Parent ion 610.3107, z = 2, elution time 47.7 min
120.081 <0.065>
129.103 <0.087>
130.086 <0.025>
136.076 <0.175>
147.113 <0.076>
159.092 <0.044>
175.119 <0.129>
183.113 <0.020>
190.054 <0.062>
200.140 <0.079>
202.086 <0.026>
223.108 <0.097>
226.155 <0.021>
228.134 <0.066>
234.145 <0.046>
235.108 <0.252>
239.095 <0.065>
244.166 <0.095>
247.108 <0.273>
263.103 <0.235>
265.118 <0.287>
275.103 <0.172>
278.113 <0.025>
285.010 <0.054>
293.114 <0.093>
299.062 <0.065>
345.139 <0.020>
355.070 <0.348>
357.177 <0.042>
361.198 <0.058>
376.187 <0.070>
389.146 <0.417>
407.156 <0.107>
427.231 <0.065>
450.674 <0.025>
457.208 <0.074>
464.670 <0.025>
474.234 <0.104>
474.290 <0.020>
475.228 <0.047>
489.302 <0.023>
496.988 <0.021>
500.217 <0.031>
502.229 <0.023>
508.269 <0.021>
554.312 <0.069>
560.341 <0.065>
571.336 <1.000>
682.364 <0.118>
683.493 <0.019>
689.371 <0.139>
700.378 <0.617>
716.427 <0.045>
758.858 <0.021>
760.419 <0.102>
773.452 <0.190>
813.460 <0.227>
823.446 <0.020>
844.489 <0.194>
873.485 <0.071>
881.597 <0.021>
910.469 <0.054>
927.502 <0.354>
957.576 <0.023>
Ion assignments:
ion	m/z
y4	571.336
y5	700.378
b3-H2O	389.146
y7	927.502
a2	265.118
y6	813.460
imm Y	136.076
b2-H2O	275.103
y1	175.119
y5-H2O	682.364
b3	407.156
b2	293.114
int NI-CO	200.140
y4-NH3	554.312
int NI	228.134
y2	361.198
imm W	159.092
int NIE	357.177
int YN	278.113
b4-H2O	502.229
Likeliest peptide: EYNIEPLWR
Probability correct: 0.99
Molecular formula: C57H82N14O16 | Calculated mass: 1218.6033 Da | Precursor error: +2.9 ppm | From protein: Disintegrin and metalloproteinase domain-containing protein 17 (ADAM17, P78536) | Organism: Homo sapiens | Observed mass: 1218.607 Da

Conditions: The sample analysed here came from Homo sapiens. Acquired with HCD fragmentation.